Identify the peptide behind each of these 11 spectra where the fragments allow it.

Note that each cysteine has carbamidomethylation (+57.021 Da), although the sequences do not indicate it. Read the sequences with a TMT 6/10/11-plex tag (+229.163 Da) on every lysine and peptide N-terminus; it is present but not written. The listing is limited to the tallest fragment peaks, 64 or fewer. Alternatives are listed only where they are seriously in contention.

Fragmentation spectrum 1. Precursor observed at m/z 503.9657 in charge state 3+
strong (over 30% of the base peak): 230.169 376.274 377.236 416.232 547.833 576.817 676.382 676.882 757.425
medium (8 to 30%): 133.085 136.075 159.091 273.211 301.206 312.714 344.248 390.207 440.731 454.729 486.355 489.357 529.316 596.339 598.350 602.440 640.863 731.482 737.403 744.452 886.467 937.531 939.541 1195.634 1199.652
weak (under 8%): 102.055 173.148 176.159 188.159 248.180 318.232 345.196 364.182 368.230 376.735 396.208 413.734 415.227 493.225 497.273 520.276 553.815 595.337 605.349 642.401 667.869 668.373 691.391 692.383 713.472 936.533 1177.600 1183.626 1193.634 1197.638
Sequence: unidentified

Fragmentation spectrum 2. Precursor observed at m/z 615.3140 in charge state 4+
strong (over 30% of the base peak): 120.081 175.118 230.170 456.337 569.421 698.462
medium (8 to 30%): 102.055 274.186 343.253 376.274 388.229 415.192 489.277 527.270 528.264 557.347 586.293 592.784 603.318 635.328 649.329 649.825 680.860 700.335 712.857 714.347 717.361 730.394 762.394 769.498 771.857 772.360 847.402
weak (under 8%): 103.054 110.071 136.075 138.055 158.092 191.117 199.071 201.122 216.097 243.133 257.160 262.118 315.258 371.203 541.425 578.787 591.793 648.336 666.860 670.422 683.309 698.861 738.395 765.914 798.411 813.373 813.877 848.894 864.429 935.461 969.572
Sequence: LLLEAM[Oxidation]DELEVAFNNTNVR + a sodium ion in place of a proton (+21.982 Da) (site open) [0.90]
Source protein: Acetyl-CoA carboxylase 1 (Acaca, Q5SWU9)
Marked peaks: 175.12 y1; 274.19 y2; 388.23 y3; 489.28 y4; 603.32 y5; 717.36 y6; 864.43 y7; 935.46 y8; 714.35 y12^2+; 771.86 y13^2+; 343.25 b1; 456.34 b2; 569.42 b3; 698.46 b4; 769.50 b5; 158.09 y1-17; 257.16 y2-17; 371.20 y3-17; 586.29 y5-17; 700.34 y6-17; 847.40 y7-17; 315.26 a1; 541.43 a3; 216.10 int. NT; 243.13 int. LE; 262.12 int. FN; 102.06 imm. E; 120.08 imm. F; 230.17 tag ion; 772.36 y13^2+ M+1

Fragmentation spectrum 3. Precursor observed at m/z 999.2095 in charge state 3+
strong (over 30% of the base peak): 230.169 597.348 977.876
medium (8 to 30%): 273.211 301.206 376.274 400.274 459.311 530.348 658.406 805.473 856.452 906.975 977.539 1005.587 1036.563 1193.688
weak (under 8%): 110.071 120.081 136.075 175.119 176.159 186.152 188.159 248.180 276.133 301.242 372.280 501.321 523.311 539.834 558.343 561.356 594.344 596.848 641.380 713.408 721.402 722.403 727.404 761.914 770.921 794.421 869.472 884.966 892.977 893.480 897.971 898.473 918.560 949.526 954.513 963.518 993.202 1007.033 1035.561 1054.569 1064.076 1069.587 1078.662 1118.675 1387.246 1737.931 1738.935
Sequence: AVTGYKDPYSGNTISLFQAM[Oxidation]K as its M+1 isotope [0.99]
Formula: C127[13C]12H219N28[15N]3O39S | Source protein: Plectin (Plec, Q9QXS1) | Residues whose order the peaks leave open: P8-Y9, G11-N12
Marked peaks: 376.27 y1; 523.31 y2; 594.34 y3; 722.40 y4; 869.47 y5; 1069.59 y7; 301.21 b1; 400.27 b2; 501.32 b3; 558.34 b4; 721.40 b5; 1078.66 b6; 539.83 b6^2+; 1193.69 b7; 597.35 b7^2+; 727.40 b9^2+; 770.92 b10^2+; 856.45 b12^2+; 906.98 b13^2+; 963.52 b14^2+; 1007.03 b15^2+; 459.31 y2-64; 658.41 y4-64; 805.47 y5-64; 918.56 y6-64; 1005.59 y7-64; 1118.68 y8-64; 1737.93 y14-64; 761.91 b10-18^2+; 897.97 b13-18^2+; 954.51 b14-18^2+; 1054.57 b16-18^2+; 273.21 a1; 372.28 a2; 530.35 a4; 977.54 p-64^3+; 993.20 p-17^3+; 276.13 int. FQ; 120.08 imm. F; 136.08 imm. Y; 230.17 tag ion; 898.47 b13-18^2+ M+1; 977.88 p-64^3+ M+1; 1738.94 y14-64 M+1

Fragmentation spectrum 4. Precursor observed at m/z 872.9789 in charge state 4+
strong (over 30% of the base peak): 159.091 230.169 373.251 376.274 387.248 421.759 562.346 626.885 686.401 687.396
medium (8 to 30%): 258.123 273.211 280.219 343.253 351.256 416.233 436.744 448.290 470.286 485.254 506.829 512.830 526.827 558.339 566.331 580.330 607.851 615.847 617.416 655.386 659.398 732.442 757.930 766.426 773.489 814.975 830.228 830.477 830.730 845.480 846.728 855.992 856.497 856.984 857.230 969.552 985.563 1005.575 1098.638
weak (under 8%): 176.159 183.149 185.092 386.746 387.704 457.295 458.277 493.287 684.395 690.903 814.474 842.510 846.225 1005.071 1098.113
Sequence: KADCP[Oxidation]IAWANLM[Oxidation]LFDYKDQLK [0.45] or KADCP[Oxidation]IAW[Oxidation]ANLMLFDYKDQLK [0.15] or KADCPIAW[Oxidation]ANLM[Oxidation]LFDYKDQLK [0.10]
Too few site-determining ions to place the modification firmly.
Marked peaks (best match): 376.27 y1; 617.42 y3; 732.44 y4; 626.89 y6^2+; 684.40 y7^2+; 757.93 y8^2+; 814.47 y9^2+; 773.49 b3; 387.25 b3^2+; 580.33 b6^2+; 615.85 b7^2+; 856.98 p-64^4+; 159.09 imm. W; 230.17 tag ion; 814.98 y9^2+ M+1; 857.23 p-64^4+ M+1

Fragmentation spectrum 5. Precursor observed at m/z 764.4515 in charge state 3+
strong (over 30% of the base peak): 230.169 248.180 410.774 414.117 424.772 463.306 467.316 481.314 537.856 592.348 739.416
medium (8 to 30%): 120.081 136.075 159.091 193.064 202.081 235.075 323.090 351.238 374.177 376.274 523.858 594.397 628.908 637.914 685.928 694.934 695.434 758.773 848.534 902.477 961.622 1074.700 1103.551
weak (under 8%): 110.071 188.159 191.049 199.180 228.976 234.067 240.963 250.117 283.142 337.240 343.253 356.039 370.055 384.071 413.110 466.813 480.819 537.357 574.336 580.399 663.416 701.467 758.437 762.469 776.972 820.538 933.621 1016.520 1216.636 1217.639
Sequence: KNFIIISNYFESK as its M+1 isotope [0.99]
Formula: C100[13C]12H175N20[15N]3O27 | Residues whose order the peaks leave open: K1-N2
Marked peaks: 376.27 y1; 463.31 y2; 592.35 y3; 739.42 y4; 902.48 y5; 1016.52 y6; 1103.55 y7; 1216.64 y8; 701.47 b2; 351.24 b2^2+; 848.53 b3; 424.77 b3^2+; 961.62 b4; 481.31 b4^2+; 1074.70 b5; 537.86 b5^2+; 594.40 b6^2+; 637.91 b7^2+; 694.93 b8^2+; 574.34 y3-18; 628.91 b7-18^2+; 685.93 b8-18^2+; 820.54 a3; 933.62 a4; 758.44 p-17^3+; 202.08 int. SN; 120.08 imm. F; 136.08 imm. Y; 230.17 tag ion; 695.43 b8^2+ M+1; 758.77 p-17^3+ M+1; 1217.64 y8 M+1

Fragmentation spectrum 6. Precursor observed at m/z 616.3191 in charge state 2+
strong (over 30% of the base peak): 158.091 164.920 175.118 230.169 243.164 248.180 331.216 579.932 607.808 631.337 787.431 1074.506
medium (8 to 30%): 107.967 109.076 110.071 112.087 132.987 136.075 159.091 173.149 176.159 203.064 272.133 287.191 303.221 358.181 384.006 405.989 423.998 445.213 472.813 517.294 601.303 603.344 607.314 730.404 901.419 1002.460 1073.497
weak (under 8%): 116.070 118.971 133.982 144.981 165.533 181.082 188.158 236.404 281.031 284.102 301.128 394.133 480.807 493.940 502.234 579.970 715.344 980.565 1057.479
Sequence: TWNVGSS[Dehydrated]NR [0.80] or TWNVGS[Dehydrated]SNR [0.10]
Too few site-determining ions to place the modification firmly.
Source protein: Phosphatidylinositol 3-kinase regulatory subunit alpha (Pik3r1, P26450)
Marked peaks (best match): 175.12 y1; 358.18 y3; 445.21 y4; 502.23 y5; 601.30 y6; 715.34 y7; 901.42 y8; 331.22 b1; 517.29 b2; 631.34 b3; 730.40 b4; 787.43 b5; 158.09 y1-17; 272.13 y2-17; 303.22 a1; 603.34 a3; 607.31 p-18^2+; 607.81 p-17^2+; 301.13 int. WN; 112.09 imm. R-17; 159.09 imm. W; 230.17 tag ion

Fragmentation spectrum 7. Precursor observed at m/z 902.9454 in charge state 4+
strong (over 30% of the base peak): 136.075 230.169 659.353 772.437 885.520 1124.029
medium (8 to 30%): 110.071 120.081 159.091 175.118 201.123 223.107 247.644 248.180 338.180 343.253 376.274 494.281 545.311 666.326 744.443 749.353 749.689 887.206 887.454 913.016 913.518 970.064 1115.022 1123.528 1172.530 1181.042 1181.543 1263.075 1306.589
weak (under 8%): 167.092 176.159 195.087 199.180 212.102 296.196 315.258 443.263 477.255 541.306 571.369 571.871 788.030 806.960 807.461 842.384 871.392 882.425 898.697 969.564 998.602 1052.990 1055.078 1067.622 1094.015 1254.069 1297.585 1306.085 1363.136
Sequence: LSDGGLLLSYDGSSYTTYM[Dioxidation]KEEVDRYR [0.35]
Marked peaks: 175.12 y1; 338.18 y2; 494.28 y3; 247.64 y3^2+; 1123.53 y16^2+; 749.35 y16^3+; 1181.04 y17^2+; 1306.09 y19^2+; 343.25 b1; 545.31 b3; 659.35 b5; 772.44 b6; 885.52 b7; 998.60 b8; 477.26 y3-17; 1115.02 y16-17^2+; 1172.53 y17-17^2+; 1254.07 y18-17^2+; 1297.59 y19-17^2+; 1067.62 b9-18; 315.26 a1; 744.44 a6; 898.70 p-17^4+; 201.12 int. LS; 136.08 imm. Y; 230.17 tag ion; 749.69 y16^3+ M+1; 1124.03 y16^2+ M+1; 1181.54 y17^2+ M+1; 1306.59 y19^2+ M+1

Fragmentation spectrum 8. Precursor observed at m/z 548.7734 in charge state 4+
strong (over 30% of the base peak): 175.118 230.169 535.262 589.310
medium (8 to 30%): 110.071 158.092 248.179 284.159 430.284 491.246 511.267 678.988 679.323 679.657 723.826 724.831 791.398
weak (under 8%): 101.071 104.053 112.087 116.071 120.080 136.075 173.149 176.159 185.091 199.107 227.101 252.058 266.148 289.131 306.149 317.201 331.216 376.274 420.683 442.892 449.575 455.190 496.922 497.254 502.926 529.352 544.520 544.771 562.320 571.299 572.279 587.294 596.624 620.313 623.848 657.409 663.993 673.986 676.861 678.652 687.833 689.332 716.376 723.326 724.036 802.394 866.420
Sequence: TCVFEKENDPSVMR with a sodium ion in place of a proton (+21.982 Da); the site is not settled [0.40]
Marked peaks: 175.12 y1; 589.31 y5; 420.68 y7^2+; 442.89 y9^3+; 331.22 b1; 491.25 b2; 866.42 b5; 676.86 b7^2+; 802.39 b9^2+; 158.09 y1-17; 289.13 y2-17; 571.30 y5-18; 572.28 y5-17; 562.32 a3; 544.52 p-17^4+; 266.15 int. PSV-18; 284.16 int. PSV; 104.05 imm. M; 112.09 imm. R-17; 120.08 imm. F; 230.17 tag ion; 544.77 p-17^4+ M+1

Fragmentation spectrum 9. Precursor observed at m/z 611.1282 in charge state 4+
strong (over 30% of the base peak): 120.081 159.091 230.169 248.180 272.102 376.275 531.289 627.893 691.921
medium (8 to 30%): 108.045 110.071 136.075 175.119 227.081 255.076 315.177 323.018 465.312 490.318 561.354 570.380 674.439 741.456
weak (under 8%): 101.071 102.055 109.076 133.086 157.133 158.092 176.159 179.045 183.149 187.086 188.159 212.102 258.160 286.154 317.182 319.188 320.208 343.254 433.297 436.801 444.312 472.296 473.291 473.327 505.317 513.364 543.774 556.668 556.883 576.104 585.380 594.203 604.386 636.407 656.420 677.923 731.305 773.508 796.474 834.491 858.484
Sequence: KVSVGPLDQVWVIANK as its M+1 isotope [0.99]
Formula: C105[13C]12H193N24[15N]3O28 | Source protein: Tectonin beta-propeller repeat-containing protein 1 (Tecpr1, Q80VP0) | Residues whose order the peaks leave open: K1-V4, P6-L7
Marked peaks: 376.28 y1; 490.32 y2; 561.35 y3; 674.44 y4; 773.51 y5; 436.80 b4^2+; 465.31 b5^2+; 570.38 b7^2+; 627.89 b8^2+; 691.92 b9^2+; 741.46 b10^2+; 834.49 b11^2+; 473.29 y2-17; 101.07 imm. Q; 159.09 imm. W; 230.17 tag ion

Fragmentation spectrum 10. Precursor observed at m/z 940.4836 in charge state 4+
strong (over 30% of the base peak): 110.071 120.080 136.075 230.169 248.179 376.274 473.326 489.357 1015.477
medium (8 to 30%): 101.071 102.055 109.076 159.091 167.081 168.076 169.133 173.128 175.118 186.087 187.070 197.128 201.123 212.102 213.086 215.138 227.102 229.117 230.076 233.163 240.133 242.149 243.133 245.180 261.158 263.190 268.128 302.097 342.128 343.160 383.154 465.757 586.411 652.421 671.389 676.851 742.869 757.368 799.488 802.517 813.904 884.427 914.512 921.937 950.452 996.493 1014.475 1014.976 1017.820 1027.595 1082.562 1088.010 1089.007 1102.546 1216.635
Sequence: GGISVTNEDLHCLSEGEFLNDVIIDFYLK as its M+3 isotope [0.70] or GGISVTNEDLHCLSEGEFLN[Deamidated]DVIIDFYLK as its M+2 isotope [0.10]
The extra dalton could be deamidation or an isotope peak.
Source protein: Sentrin-specific protease 6 (Senp6, Q6P7W0)
Marked peaks (best match): 376.27 y1; 489.36 y2; 245.18 y2^2+; 652.42 y3; 799.49 y4; 914.51 y5; 1027.60 y6; 1102.55 b9; 676.85 b11^2+; 1014.48 b17^2+; 1088.01 b18^2+; 343.16 int. LND; 102.06 imm. E; 110.07 imm. H; 120.08 imm. F; 136.08 imm. Y; 230.17 tag ion; 1014.98 b17^2+ M+1; 1015.48 b17^2+ M+2

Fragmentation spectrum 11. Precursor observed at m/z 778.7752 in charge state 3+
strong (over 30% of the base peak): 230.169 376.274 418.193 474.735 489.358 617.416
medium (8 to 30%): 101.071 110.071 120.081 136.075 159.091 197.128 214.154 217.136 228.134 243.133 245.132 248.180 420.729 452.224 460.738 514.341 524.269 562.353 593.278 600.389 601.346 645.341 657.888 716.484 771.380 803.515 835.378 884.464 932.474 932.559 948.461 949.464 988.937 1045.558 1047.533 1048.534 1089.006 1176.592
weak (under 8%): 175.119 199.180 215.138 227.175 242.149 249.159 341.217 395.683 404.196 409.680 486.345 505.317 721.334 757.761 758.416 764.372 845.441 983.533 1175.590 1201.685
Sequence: DTM[Oxidation]QNIVQILESVQLK as its M+1 isotope [0.99]
Formula: C96[13C]8H179N23[15N]2O32S | Source protein: Myb/SANT-like DNA-binding domain-containing protein 2 (Msantd2, Q6NZR2) | Residues whose order the peaks leave open: D1-M3
Marked peaks: 376.27 y1; 489.36 y2; 617.42 y3; 716.48 y4; 803.52 y5; 932.56 y6; 593.28 b3; 721.33 b4; 835.38 b5; 948.46 b6; 1047.53 b7; 1175.59 b8; 600.39 y3-17; 771.38 b5-64; 884.46 b6-64; 983.53 b7-64; 341.22 int. IVQ; 101.07 imm. Q; 230.17 tag ion; 949.46 b6 M+1; 1048.53 b7 M+1; 1176.59 b8 M+1

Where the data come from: The origin of the sample is Mus musculus. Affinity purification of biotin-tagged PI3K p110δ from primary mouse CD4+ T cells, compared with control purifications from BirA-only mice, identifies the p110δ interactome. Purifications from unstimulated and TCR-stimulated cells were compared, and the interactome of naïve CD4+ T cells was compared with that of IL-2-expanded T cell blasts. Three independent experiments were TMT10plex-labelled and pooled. Digestion was done with trypsin. Mass spectrometer: Q Exactive Plus. Fragmentation method: HCD.